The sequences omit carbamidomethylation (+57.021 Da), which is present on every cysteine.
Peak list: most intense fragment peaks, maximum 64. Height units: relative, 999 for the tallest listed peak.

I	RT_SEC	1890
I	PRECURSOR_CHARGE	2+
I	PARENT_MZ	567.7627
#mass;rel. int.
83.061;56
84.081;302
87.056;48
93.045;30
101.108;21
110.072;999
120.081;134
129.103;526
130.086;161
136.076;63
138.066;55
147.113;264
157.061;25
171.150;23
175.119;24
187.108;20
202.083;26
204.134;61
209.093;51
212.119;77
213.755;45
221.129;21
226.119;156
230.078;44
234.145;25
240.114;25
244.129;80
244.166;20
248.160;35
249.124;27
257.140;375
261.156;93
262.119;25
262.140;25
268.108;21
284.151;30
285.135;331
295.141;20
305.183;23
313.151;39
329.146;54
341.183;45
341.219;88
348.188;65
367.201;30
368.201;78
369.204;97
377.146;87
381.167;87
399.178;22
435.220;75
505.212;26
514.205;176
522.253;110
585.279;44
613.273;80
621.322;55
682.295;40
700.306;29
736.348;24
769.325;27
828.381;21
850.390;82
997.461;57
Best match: HFNDVSSSNK
How sure: 99%
PTMs: none | Molecular formula: C47H71N15O18 | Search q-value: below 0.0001 | Precursor neutral mass: 1133.511 Da
Explained peaks: 147.113: y(1), 261.156: y(2), 348.188: y(3), 435.220: y(4), 522.253: y(5), 621.322: y(6), 736.348: y(7), 850.390: y(8), 997.461: y(9), 285.135: b(2), 399.178: b(3), 514.205: b(4), 613.273: b(5), 700.306: b(6), 129.103: y(1)-18, 130.086: y(1)-17, 244.129: y(2)-17, 381.167: b(3)-18, 682.295: b(6)-18, 769.325: b(7)-18, 257.140: a(2), 585.279: a(5), 187.108: int. VS, 202.083: int. SN, 230.078: int. ND, 262.119: int. FN, 329.146: int. NDV, 377.146: int. FND, 84.081: imm K-17, 87.056: imm N, 101.108: imm K, 110.072: imm H, 120.081: imm F

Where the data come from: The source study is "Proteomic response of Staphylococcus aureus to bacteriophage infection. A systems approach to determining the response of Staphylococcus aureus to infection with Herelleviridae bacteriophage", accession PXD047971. Species of origin: Staphylococcus aureus. Experimental condition: strain: SA191REV (sequence type 239); material: cells; medium: LB. For digestion, trypsin was used. Instrument of acquisition: Q Exactive HF.